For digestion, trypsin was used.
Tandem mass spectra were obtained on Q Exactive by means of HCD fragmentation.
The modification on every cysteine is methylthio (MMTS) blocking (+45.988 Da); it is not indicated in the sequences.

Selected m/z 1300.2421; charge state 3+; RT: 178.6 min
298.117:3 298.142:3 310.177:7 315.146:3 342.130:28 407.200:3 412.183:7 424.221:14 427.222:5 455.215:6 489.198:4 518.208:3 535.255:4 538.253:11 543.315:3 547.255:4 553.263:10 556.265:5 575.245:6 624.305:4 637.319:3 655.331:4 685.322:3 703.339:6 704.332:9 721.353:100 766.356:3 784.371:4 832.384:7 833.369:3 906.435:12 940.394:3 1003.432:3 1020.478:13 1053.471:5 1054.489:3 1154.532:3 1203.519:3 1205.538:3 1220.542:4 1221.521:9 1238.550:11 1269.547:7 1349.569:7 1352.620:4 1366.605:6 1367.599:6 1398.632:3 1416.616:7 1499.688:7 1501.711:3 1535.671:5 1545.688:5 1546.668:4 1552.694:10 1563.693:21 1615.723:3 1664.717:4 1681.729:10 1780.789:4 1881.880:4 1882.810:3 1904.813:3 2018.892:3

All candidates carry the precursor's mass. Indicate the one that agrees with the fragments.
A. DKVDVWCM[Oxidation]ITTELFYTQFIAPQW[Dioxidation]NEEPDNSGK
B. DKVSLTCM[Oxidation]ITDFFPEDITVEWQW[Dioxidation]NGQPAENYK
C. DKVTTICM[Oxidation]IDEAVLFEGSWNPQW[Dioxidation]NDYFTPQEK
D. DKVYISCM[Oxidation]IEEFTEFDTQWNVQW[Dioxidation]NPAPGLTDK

B, DKVSLTCM[Oxidation]ITDFFPEDITVEWQW[Dioxidation]NGQPAENYK. Matched fragment ions of the b and y series: 0 for A, 20 for B, 2 for C and 1 for D.

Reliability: fairly high
Explained peaks:
mz,ion
298.142,PAE internal
310.177,y2
315.146,WQ internal
342.130,PED internal
407.200,y3-NH3
412.183,PAEN internal
424.221,y3
455.215,PEDI internal
489.198,FPED internal
535.255,y4-H2O
543.315,b5
553.263,y4
556.265,PEDIT internal
575.245,PAENY internal
624.305,y5
655.331,PEDITV internal
703.339,y6-H2O
704.332,y6-NH3
721.353,y6
832.384,y7-NH3
906.435,y8
940.394,b8
1020.478,y9
1053.471,b9
1154.532,b10
1220.542,y10-H2O
1221.521,y10-NH3
1238.550,y10
1269.547,b11
1349.569,y11-NH3
1352.620,b12-CH4SO
1366.605,y11
1367.599,y11 iso1
1416.616,b12
1499.688,b13-CH4SO
1535.671,y12-NH3
1545.688,b13-H2O
1546.668,b13-NH3
1552.694,y12
1563.693,b13
1664.717,y13-NH3
1681.729,y13
1780.789,y14
1904.813,b16